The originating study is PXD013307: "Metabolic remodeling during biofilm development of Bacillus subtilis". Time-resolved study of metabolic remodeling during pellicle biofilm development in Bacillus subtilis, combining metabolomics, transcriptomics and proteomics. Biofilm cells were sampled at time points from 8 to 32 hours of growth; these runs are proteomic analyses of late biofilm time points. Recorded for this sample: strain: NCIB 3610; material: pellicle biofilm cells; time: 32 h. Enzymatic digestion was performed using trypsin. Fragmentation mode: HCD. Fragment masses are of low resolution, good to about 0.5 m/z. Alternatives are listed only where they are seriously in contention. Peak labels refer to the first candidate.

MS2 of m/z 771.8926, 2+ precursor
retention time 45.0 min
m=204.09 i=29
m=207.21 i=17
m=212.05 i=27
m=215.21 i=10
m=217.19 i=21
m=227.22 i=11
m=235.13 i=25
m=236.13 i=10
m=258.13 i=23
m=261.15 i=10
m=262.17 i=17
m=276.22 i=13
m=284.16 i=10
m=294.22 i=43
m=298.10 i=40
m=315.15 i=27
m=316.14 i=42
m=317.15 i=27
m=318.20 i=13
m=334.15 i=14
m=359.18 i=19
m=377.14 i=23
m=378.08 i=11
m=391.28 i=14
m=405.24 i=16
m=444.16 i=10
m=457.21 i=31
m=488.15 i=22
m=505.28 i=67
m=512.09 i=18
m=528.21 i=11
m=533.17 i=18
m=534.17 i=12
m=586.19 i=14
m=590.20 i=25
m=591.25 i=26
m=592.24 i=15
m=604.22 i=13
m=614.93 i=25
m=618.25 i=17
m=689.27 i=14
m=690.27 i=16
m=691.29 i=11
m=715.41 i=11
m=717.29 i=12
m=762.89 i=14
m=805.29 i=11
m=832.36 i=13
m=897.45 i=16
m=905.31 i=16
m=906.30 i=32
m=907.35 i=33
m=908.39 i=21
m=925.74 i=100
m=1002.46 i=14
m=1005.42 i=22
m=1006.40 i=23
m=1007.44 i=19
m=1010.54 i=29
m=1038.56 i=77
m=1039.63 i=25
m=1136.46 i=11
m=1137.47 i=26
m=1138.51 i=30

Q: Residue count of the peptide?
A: Peptide length = 14 residues.

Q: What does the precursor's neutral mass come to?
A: In daltons, 1541.771, from (m/z − 1.00728) × 2.

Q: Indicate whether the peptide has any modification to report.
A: No.

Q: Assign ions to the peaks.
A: 258.13 [y2-H2O]; 276.22 [y2]; 298.10 [b2-NH3]; 315.15 [b2]; 359.18 [y7++]; 533.17 [y5]; 604.22 [y6]; 614.93 [y12++]; 717.29 [y7]; 762.89 [prec-H2O++]; 832.36 [y8]; 1002.46 [y10]; 1010.54 [b9]; 1136.46 [b11-H2O]; 1137.47 [b11-NH3]

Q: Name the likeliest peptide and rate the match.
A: WQPEGIDLASGIEK
P(correct): 0.99

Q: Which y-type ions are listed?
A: y2, y5, y6, y7, y8, y10 and y12.

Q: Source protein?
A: N-(5'-phosphoribosyl)anthranilate isomerase (trpF, P20167), residues 178 to 191.

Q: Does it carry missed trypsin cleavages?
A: No missed sites.

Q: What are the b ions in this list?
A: b2 and b9.